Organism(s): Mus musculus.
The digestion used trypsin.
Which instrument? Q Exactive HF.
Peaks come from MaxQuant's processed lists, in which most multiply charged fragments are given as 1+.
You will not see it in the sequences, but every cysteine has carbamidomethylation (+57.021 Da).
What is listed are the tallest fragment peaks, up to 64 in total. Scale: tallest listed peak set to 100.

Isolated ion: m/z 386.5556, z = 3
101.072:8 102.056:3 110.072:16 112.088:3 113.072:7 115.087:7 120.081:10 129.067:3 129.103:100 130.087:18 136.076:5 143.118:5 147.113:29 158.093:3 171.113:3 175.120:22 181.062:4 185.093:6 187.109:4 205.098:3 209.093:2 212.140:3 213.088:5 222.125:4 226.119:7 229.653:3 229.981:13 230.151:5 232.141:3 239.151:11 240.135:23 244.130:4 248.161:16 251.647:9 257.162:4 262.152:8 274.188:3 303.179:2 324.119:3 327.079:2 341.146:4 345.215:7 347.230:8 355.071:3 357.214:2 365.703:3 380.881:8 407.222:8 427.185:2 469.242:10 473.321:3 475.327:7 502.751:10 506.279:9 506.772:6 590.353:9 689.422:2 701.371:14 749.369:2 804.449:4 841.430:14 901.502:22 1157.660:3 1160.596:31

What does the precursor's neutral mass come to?
Subtract 1.00728 from the m/z and multiply the result by 3: 1156.645 Da.

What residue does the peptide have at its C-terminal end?
K = lysine.

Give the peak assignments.
101.072 imm(Q), 129.103 y1-H2O, 130.087 y1-NH3, 147.113 y1, 226.119 b4-H2O 2+, 229.653 y4-NH3 2+, 230.151 y2-H2O, 239.151 b2-H2O, 240.135 b2-NH3, 248.161 y2, 257.162 b2, 341.146 int. QPD, 345.215 y6 2+, 347.230 y3, 380.881 parent-NH3 3+, 427.185 int. PDVD, 469.242 b4, 475.327 y4, 506.279 b9 2+, 506.772 y9-NH3 2+, 590.353 y5, 689.422 y6, 804.449 y7, 901.502 y8, 1157.660 parent

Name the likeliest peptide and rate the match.
KQPDVDKVTK (confidence 0.99)

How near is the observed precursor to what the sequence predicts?
The calculated m/z is 386.5557, so the error is -0.2 ppm.

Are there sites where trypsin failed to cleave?
Yes, 2; the enzyme did not cut after K1 and K7.

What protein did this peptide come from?
Dystonin (Dst, Q91ZU6), residues 6908 to 6917.

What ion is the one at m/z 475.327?
Identity of m/z 475.327: y4 - the last 4 residues (KVTK), charge 1+.